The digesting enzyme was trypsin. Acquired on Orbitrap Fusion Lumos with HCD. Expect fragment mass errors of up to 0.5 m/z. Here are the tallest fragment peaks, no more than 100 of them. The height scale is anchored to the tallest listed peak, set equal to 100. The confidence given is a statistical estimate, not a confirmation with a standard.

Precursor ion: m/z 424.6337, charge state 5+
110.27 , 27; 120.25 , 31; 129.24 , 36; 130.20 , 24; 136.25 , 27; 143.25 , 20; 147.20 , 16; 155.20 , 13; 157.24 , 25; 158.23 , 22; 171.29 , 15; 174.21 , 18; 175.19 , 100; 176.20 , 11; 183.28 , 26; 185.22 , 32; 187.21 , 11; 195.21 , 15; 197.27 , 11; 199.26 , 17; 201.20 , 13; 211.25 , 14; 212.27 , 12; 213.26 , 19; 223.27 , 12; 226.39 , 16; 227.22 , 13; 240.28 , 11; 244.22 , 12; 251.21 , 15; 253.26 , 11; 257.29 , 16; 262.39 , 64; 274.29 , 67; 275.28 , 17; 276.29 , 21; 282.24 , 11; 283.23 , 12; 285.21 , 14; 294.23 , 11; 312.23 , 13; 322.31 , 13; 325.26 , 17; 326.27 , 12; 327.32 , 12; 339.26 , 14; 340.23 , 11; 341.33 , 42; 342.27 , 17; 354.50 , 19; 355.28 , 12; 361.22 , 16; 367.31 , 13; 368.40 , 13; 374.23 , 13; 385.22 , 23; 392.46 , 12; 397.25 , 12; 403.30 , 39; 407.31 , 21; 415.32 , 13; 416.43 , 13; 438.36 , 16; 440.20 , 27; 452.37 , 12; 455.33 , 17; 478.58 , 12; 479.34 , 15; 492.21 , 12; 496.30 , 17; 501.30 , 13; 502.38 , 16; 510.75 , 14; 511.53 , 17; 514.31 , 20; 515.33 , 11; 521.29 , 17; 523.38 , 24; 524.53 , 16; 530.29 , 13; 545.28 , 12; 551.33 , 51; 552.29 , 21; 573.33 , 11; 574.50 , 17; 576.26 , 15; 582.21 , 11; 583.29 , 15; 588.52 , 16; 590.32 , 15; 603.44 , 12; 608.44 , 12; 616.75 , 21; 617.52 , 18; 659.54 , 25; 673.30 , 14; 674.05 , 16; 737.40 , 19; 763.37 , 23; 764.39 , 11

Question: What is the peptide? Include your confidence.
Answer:
1. ALRPLPDKFHGLQDQEVR, secure

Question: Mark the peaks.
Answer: y1 = 175.19; y2 = 274.29; y3 = 403.30; b2 = 185.22; b3 = 341.33; b4 = 438.36; b5 = 551.33; b10²⁺ = 588.52; imm F = 120.25; b5+i = 552.29

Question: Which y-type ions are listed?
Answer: y1, y2 and y3.

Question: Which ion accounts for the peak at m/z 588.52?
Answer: The signal at m/z 588.52 is annotated b10²⁺: the first 10 residues (ALRPLPDKFH), charge 2+.

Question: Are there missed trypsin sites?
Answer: 1 in total, after K8.

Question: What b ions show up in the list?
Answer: b2, b3, b4, b5 and b10.